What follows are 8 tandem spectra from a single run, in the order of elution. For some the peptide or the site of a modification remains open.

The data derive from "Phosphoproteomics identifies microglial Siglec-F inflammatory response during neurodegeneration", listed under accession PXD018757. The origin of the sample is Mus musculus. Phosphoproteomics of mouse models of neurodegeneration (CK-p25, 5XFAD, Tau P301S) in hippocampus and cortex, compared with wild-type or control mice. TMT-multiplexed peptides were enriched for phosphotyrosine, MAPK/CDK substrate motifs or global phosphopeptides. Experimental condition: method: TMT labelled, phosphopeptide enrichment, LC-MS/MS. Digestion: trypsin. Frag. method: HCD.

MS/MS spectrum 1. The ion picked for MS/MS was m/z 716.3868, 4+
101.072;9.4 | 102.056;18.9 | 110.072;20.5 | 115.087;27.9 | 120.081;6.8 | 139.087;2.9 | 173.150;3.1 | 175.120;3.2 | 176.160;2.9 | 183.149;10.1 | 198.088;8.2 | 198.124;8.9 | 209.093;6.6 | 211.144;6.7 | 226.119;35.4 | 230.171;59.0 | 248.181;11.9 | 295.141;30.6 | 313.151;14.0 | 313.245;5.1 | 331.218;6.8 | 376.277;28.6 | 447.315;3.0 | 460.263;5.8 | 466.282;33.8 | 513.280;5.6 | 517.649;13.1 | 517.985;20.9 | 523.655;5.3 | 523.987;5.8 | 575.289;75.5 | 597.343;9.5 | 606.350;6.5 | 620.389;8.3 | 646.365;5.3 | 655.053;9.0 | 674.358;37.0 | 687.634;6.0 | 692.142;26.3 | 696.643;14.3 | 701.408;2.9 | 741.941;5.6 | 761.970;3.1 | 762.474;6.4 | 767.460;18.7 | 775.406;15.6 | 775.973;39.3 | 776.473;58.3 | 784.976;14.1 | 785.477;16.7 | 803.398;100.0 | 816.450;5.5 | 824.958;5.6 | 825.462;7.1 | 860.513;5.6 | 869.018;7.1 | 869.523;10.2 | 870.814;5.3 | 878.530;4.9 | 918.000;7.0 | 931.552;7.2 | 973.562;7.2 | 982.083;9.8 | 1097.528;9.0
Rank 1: [TMT6plex]-TEDVEPQSVPLLARS[Phospho]PSTNRK[TMT6plex] (strong, 85%)
Elemental formula: C114[13C]8H207N32[15N]2O42P; Theoretical neutral mass: 2861.5054 Da; Bond coverage: 9 of 20
Assigned peaks:
- 803.398: b5
- 575.289: b3
- 230.171: tag ion
- 776.473: y12-H3PO4^2 13C
- 775.973: y12-H3PO4^2
- 674.358: b4
- 466.282: y6^2
- 295.141: internal PQS-H2O
- 376.277: y1
- 102.056: imm E
- 775.406: a5
- 313.151: internal PQS
- 869.523: y14-H3PO4^2 13C
- 101.072: imm Q
- 1097.528: b8-H2O
- 931.552: y6
- 869.018: y14-H3PO4^2
- 825.462: y12^2 13C
- 918.000: y14^2
- 331.218: b1
- 460.263: b2
- 824.958: y12^2
- 816.450: y12-NH3^2
- 646.365: a4

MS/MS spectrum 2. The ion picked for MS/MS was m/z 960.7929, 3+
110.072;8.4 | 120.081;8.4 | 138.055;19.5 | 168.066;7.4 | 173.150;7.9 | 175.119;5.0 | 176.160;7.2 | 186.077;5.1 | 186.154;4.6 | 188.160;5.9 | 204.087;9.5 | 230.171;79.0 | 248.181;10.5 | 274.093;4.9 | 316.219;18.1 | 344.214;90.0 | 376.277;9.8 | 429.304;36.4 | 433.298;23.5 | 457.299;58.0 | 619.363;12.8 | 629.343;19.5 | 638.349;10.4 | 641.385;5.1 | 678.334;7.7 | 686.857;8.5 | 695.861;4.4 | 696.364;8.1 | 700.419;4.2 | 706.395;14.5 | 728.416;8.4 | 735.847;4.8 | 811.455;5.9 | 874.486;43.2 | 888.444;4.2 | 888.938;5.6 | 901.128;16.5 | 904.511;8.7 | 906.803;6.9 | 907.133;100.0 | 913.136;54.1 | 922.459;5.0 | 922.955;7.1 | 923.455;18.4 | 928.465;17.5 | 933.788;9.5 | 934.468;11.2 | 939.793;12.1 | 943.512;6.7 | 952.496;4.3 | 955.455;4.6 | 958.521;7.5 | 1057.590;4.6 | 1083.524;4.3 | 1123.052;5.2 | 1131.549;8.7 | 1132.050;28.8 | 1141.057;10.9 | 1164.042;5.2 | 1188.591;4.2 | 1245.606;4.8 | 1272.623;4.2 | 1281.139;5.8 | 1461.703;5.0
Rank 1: [TMT6plex]-NLPSSM[Oxidation]FVSSDDASRS[Phospho]PASGEGK[TMT6plex] (moderate, 80%) / [TMT6plex]-NLPSSM[Oxidation]FVSSDDAS[Phospho]RSPASGEGK[TMT6plex] (very weak, 15%)
Assigned peaks, assuming the first:
- 344.214: b1
- 230.171: tag ion
- 457.299: b2
- 874.486: y7
- 429.304: a2
- 433.298: y2
- 629.343: y11-H3PO4^2
- 316.219: a1
- 706.395: y5
- 619.363: y4
- 376.277: y1
- 686.857: y12-H3PO4^2
- 120.081: imm F
- 728.416: b5
- 678.334: y11^2
- 958.521: b7-CH4SO
- 943.512: y8-H3PO4
- 811.455: b6-CH4SO
- 641.385: b4
- 1461.703: b12-CH4SO
- 735.847: y12^2
- 1057.590: b8-CH4SO
- 700.419: a5

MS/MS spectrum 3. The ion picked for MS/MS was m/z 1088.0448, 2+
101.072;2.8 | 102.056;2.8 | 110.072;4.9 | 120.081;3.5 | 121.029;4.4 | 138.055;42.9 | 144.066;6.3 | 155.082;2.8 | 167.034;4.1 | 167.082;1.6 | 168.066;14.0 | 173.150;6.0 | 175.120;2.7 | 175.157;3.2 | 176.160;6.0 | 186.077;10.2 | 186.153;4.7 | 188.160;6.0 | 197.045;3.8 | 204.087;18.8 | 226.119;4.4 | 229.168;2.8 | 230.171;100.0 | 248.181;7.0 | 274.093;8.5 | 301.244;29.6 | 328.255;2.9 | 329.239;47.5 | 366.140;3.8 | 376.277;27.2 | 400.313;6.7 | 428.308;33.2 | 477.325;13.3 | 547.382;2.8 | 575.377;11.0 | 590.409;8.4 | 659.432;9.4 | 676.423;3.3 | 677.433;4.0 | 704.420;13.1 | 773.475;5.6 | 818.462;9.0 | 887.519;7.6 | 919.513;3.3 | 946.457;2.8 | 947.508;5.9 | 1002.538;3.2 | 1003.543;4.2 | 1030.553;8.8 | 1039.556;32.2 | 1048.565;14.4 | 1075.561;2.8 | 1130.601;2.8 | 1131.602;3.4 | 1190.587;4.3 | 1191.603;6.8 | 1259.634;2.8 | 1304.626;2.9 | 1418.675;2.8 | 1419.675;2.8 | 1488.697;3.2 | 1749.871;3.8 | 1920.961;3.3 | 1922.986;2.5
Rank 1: [TMT6plex]-VVFENEQDNNS[Phospho]LTK[TMT6plex] (very strong, 99%)
Elemental formula: C85[13C]8H150N21[15N]2O34P; Theoretical neutral mass: 2174.0662 Da; Bond coverage: 13 of 13
Assigned peaks:
- 230.171: tag ion
- 329.239: b1
- 428.308: b2
- 301.244: a1
- 376.277: y1
- 477.325: y2
- 704.420: b4
- 575.377: b3
- 659.432: y4-H3PO4
- 818.462: b5
- 590.409: y3
- 887.519: y6-H3PO4
- 400.313: a2
- 947.508: b6
- 773.475: y5-H3PO4
- 1190.587: b8
- 120.081: imm F
- 1131.602: y8-H3PO4 13C
- 919.513: a6
- 676.423: a4
- 1002.538: y7-H3PO4
- 1304.626: b9
- 1419.675: b10 13C
- 1075.561: b7
- 101.072: imm Q
- 1130.601: y8-H3PO4
- 547.382: a3
- 1418.675: b10
- 102.056: imm E

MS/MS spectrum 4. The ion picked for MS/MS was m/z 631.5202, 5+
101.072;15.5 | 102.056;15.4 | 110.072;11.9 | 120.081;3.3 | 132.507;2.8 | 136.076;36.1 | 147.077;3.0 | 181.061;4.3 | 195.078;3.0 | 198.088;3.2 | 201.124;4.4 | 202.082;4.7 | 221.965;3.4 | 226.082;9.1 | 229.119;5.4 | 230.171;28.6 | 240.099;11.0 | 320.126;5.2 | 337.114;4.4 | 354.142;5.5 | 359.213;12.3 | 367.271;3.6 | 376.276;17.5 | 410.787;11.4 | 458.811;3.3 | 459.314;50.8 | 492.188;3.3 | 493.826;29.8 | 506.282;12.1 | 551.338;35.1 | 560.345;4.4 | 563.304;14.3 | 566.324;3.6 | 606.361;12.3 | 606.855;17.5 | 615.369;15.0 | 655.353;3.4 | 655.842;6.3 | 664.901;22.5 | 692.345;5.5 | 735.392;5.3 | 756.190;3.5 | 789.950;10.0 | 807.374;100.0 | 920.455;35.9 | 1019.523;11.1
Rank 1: [TMT6plex]-EFGEDLVEQNSSYVQDS[Phospho]PSK[TMT6plex]K[TMT6plex] (very strong, 99%)
Elemental formula: C126[13C]12H217N29[15N]3O49P; Theoretical neutral mass: 3152.5523 Da; Bond coverage: 11 of 20
Assigned peaks:
- 807.374: b5
- 459.314: y4^2
- 136.076: imm Y
- 920.455: b6
- 551.338: y6-H3PO4^2
- 493.826: y5-H3PO4^2
- 230.171: tag ion
- 664.901: y8-H3PO4^2
- 376.276: y1
- 101.072: imm Q
- 102.056: imm E
- 615.369: y7-H3PO4^2
- 563.304: b3
- 359.213: b1
- 506.282: b2
- 410.787: y3^2
- 1019.523: b7
- 789.950: y10-H3PO4^2
- 655.842: y7-NH3^2
- 692.345: b4
- 229.119: internal DL
- 202.082: internal NS
- 201.124: internal DL-CO
- 367.271: y2^2
- 655.353: y7-H2O^2
- 120.081: imm F

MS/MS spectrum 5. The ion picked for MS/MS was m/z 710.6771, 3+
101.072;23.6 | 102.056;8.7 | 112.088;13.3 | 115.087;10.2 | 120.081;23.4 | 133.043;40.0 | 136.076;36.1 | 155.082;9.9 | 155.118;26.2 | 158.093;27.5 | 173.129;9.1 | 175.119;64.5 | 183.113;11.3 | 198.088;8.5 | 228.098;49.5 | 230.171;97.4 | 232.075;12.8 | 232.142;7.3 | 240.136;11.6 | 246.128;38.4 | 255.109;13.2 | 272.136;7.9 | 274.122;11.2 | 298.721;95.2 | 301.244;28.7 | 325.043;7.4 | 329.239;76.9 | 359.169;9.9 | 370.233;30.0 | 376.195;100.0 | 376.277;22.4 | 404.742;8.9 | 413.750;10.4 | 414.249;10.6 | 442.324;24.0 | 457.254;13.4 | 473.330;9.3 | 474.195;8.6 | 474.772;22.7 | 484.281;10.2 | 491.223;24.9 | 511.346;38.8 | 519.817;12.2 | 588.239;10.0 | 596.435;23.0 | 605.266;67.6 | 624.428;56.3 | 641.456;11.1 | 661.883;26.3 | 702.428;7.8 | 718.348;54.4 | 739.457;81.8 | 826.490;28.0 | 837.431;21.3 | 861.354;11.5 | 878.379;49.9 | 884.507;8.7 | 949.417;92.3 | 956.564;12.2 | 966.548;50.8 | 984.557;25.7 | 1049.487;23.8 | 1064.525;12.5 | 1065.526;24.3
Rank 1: [TMT6plex]-VLS[Phospho]LDSGTVAC[Carbamidomethyl]LNDSNR (very strong, 99%)
Elemental formula: C81[13C]4H146N24[15N]O34PS; Theoretical neutral mass: 2129.0027 Da; Bond coverage: 10 of 16
Assigned peaks:
- 376.195: y3
- 230.171: tag ion
- 949.417: y8
- 739.457: b5-H3PO4
- 329.239: b1
- 605.266: y5
- 175.119: y1
- 624.428: b4-H3PO4
- 718.348: y6
- 878.379: y7
- 133.043: imm C(cam)
- 511.346: b3-H3PO4
- 246.128: internal C[Carbamidomethyl]L-CO
- 301.244: a1
- 826.490: b6-H3PO4
- 158.093: y1-NH3
- 984.557: b8-H3PO4
- 491.223: y4
- 442.324: b2
- 837.431: b5
- 112.088: imm R-NH3
- 232.075: internal AC[Carbamidomethyl]
- 1064.525: b8-H2O
- 861.354: y7-NH3
- 274.122: internal C[Carbamidomethyl]L
- 588.239: y5-NH3
- 359.169: y3-NH3
- 474.195: y4-NH3
- 272.136: y2-NH3

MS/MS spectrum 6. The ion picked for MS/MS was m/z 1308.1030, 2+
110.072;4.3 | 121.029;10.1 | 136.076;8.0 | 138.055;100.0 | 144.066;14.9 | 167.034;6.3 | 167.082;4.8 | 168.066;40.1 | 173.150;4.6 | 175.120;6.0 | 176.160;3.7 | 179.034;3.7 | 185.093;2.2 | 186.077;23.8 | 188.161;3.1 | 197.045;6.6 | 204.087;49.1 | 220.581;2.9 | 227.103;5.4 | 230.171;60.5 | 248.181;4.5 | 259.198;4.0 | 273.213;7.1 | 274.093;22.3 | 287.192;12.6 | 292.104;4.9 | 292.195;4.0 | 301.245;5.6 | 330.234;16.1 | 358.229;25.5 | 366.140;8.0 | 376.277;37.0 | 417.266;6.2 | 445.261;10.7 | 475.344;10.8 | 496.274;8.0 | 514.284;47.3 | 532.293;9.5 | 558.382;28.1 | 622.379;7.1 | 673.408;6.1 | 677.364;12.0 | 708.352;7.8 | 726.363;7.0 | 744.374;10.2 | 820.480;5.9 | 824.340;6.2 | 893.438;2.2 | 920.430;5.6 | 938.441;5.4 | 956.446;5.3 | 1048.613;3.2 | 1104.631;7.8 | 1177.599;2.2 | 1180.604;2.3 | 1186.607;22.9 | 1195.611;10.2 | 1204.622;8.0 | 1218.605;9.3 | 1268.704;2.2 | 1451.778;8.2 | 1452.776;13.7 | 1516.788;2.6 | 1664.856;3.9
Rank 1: [TMT6plex]-GASSPDM[Oxidation]EPS[Phospho]YGGGLFDM[Oxidation]VK[TMT6plex] (weak, 45%) / [TMT6plex]-GASSPDM[Oxidation]EPSY[Phospho]GGGLFDM[Oxidation]VK[TMT6plex] (very weak, 30%) / [TMT6plex]-GASS[Phospho]PDM[Oxidation]EPSYGGGLFDM[Oxidation]VK[TMT6plex] (very weak, 10%)
Assigned peaks, assuming the first:
- 230.171: tag ion
- 514.284: b4-H2O
- 376.277: y1
- 558.382: y3-CH4SO
- 358.229: b2
- 330.234: a2
- 287.192: b1
- 475.344: y2
- 445.261: b3
- 744.374: b6
- 532.293: b4
- 136.076: imm Y
- 1104.631: y9-CH4SO
- 622.379: y3
- 726.363: b6-H2O
- 417.266: a3
- 673.408: y4-CH4SO
- 820.480: y5-CH4SO
- 259.198: a1

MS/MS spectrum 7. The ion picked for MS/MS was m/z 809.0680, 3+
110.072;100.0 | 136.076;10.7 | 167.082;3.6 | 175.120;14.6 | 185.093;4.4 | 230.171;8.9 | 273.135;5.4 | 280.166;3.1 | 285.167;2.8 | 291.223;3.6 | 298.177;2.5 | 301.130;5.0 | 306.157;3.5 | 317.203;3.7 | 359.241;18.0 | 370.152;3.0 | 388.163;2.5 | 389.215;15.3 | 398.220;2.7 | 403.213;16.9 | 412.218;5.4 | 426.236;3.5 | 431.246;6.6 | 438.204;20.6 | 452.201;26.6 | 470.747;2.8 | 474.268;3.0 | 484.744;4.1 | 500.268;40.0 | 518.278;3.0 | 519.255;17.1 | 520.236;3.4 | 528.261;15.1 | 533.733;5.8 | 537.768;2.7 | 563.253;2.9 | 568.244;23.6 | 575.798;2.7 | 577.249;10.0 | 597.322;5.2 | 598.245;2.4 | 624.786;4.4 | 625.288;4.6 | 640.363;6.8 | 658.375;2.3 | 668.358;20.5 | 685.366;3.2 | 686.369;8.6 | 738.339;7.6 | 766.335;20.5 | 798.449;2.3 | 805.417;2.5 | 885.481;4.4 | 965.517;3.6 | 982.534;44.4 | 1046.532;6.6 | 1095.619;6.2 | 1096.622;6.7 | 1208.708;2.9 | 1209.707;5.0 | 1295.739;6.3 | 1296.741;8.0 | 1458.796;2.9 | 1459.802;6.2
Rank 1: [TMT6plex]-SNS[Phospho]PAHYSLLPSLQM[Oxidation]DALR (very strong, 99%)
Elemental formula: C99[13C]4H167N27[15N]O35PS; Theoretical neutral mass: 2424.1712 Da; Bond coverage: 11 of 18
Assigned peaks:
- 110.072: imm H
- 982.534: y9-CH4SO
- 500.268: b3-H3PO4
- 452.201: b6^2
- 568.244: b8-H2O^2
- 668.358: b5-H3PO4
- 766.335: b5
- 359.241: y3
- 403.213: b6-H3PO4^2
- 528.261: b8-H3PO4^2
- 175.120: y1
- 136.076: imm Y
- 577.249: b8^2
- 230.171: tag ion
- 1296.741: y12-CH4SO 13C
- 738.339: a5
- 1096.622: y10-CH4SO 13C
- 1046.532: y9
- 431.246: b2
- 1295.739: y12-CH4SO
- 1095.619: y10-CH4SO
- 533.733: b7^2
- 273.135: internal HY-CO
- 597.322: b4-H3PO4
- 301.130: internal HY
- 625.288: b9-H2O^2 13C
- 885.481: y8-CH4SO
- 624.786: b9-H2O^2
- 185.093: internal PS
- 484.744: b7-H3PO4^2
- 317.203: b1
- 167.082: internal PS-H2O
- 306.157: internal PAH
- 426.236: internal PSLQ
- 685.366: y6-CH4SO
- 280.166: internal LPS-H2O
- 474.268: y4
- 370.152: internal HYS-H2O
- 1458.796: y13-CH4SO
- 1208.708: y11-CH4SO
- 805.417: b6-H3PO4
- 298.177: internal LPS
- 388.163: internal HYS
- 598.245: b3
- 798.449: y7-CH4SO

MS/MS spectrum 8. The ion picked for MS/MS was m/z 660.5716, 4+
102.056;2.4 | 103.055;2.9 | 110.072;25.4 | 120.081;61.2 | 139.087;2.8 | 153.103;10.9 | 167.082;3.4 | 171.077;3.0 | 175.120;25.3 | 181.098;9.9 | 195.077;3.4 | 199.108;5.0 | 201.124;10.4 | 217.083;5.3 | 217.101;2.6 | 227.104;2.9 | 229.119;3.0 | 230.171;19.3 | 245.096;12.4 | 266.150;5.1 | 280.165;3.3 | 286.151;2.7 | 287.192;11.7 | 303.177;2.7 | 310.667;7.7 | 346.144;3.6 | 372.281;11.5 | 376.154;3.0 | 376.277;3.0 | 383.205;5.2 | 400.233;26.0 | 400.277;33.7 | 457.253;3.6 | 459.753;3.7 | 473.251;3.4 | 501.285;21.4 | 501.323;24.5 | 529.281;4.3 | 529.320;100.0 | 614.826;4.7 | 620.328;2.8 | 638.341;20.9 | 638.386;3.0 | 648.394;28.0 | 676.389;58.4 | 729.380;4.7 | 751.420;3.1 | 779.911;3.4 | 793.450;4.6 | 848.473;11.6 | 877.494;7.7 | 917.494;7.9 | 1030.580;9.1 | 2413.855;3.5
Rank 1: [TMT6plex]-GLEFPM[Oxidation]TDLDM[Oxidation]LS[Phospho]PIHTPQR (very strong, 99%)
Elemental formula: C109[13C]4H181N27[15N]O38PS2; Theoretical neutral mass: 2638.2375 Da; Bond coverage: 11 of 19
Assigned peaks:
- 529.320: b3
- 120.081: imm F
- 676.389: b4
- 400.277: b2
- 648.394: a4
- 400.233: y3
- 110.072: imm H
- 175.120: y1
- 501.323: a3
- 501.285: y4
- 638.341: y5
- 230.171: tag ion
- 245.096: internal PM[Oxidation]
- 287.192: b1
- 848.473: y7
- 372.281: a2
- 201.124: internal DL-CO
- 181.098: internal TP-H2O
- 1030.580: y9-H3PO4
- 917.494: y8-H3PO4
- 310.667: y5-H2O^2
- 217.083: internal TD
- 383.205: y3-NH3
- 199.108: internal TP
- 346.144: internal PM[Oxidation]T
- 751.420: y6
- 376.154: internal LDM[Oxidation]
- 229.119: internal DL
- 620.328: y5-H2O
- 286.151: y2-NH3
- 303.177: y2
- 217.101: internal PM[Oxidation]-CO
- 102.056: imm E